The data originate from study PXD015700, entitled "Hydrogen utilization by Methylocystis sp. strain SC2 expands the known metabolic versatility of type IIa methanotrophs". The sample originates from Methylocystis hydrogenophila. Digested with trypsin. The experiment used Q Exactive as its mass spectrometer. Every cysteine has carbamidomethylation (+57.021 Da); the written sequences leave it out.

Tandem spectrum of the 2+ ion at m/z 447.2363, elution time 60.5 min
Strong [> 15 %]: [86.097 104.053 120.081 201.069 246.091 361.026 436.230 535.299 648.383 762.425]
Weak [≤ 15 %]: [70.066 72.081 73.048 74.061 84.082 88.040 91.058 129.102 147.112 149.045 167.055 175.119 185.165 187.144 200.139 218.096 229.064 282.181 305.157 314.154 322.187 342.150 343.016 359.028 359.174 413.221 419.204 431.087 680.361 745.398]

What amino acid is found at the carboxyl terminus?
R, that is, arginine.

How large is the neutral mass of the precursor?
892.458 Da, calculated as (m/z − 1.00728) × 2.

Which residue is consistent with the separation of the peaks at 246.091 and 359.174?
Observed difference: 113.083. Matching residue: leucine or isoleucine (L/I). Residue mass: 113.084.

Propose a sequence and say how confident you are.
  MNLVNFR (confidence 0.99)

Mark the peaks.
mz,ion
104.053,imm M
246.091,b2
648.383,y5
535.299,y4
436.230,y3
86.097,imm L/I
762.425,y6
120.081,imm F
175.119,y1
72.081,imm V
229.064,b2-NH3
745.398,y6-NH3
359.174,b3
419.204,y3-NH3
322.187,y2
218.096,a2
305.157,y2-NH3
342.150,b3-NH3

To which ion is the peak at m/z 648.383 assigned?
The peak at m/z 648.383 is y5: the last 5 residues (LVNFR), charge 1+.

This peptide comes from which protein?
3-hydroxyacyl-CoA dehydrogenase (EHO51_10640, A0A3G8M6E0, Methylocystis rosea), residues 1 to 7; it is shared, with other genes numbering 1.

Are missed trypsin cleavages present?
None.

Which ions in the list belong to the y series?
y1, y2, y3, y4, y5 and y6.